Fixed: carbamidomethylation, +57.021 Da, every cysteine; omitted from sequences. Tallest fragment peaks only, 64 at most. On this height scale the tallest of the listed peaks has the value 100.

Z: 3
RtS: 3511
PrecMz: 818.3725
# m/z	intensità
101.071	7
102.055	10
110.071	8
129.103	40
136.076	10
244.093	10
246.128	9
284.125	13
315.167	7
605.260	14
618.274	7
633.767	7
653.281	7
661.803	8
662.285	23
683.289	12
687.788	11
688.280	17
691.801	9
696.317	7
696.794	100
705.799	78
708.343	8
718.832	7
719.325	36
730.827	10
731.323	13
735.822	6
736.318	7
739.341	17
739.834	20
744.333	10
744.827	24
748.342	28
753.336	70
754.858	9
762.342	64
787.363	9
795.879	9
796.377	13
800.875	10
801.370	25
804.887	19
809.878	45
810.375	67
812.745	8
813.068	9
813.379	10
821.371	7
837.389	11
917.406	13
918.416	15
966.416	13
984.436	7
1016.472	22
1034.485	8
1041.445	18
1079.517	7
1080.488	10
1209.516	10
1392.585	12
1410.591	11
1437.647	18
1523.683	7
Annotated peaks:
y6: 821.371
y7 +Y: 984.436
y8 +G: 1041.445
y12: 1437.647
y12++: 719.325
y16++: 918.416
b6: 618.274
b9 +PMA: 917.406
b10 +V: 1016.472
y7-H2O: 966.416
y11-H2O++: 661.803
y11-NH3++: 662.285
imm(E): 102.055
imm(Y): 136.076
What it could be:
1. TSDAKDPMAVPADLGYDENCKR [90%]
Mods: only the fixed ones; Molecular formula: C101H161N29O38S2; Calculated monoisotopic mass: 2452.0999 Da; Precursor error: -1.7 ppm

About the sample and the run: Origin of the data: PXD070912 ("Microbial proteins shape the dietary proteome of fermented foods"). Sample conditions: material: tempeh; extract: SDS lysate, S-Trap tryptic peptides. Proteolysis was carried out with trypsin. The mass spectrometer used was Orbitrap Exploris 480, with HCD as the fragmentation method.